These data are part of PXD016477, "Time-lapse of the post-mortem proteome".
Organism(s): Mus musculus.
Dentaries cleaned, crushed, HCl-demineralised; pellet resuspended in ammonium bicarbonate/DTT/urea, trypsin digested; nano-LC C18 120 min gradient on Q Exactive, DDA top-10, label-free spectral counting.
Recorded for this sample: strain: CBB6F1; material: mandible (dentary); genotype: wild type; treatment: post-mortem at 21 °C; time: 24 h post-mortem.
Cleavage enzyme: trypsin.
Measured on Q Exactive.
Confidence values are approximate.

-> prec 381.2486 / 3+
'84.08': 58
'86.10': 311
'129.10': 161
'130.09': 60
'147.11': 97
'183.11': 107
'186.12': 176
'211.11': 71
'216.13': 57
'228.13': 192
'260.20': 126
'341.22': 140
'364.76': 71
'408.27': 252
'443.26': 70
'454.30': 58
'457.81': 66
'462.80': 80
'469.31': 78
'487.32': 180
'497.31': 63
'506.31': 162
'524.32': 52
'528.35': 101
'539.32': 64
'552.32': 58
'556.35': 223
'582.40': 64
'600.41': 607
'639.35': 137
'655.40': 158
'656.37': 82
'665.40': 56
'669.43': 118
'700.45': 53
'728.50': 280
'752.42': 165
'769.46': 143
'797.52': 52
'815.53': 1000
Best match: LNVSKLNILK (0.99)
Mods: none; Chemical formula: C52H96N14O14; Calculated mass: 1140.7230 Da; Backbone bonds with an ion: 8 of 9; Source protein: Large ribosomal subunit protein uL4 (Rpl4, Q9D8E6); Protein positions: 230-239; Specificity: one end was not made by the enzyme; Residues whose order the peaks leave open: L1-N2
Ions assigned: imm K-NH3 at 84.08; imm L/I at 86.10; y1-H2O at 129.10; y1-NH3 at 130.09; y1 at 147.11; b2-NH3 at 211.11; int. SK at 216.13; b2 at 228.13; y2 at 260.20; int. LNI at 341.22; y6 2+ at 364.76; y7 2+ at 408.27; int. SKLN at 443.26; y8 2+ at 457.81; y4-H2O at 469.31; y4 at 487.32; y9-NH3 2+ at 506.31; b5-H2O at 524.32; y5 at 600.41; y6 at 728.50; b7-NH3 at 752.42; b7 at 769.46; y7-H2O at 797.52; y7 at 815.53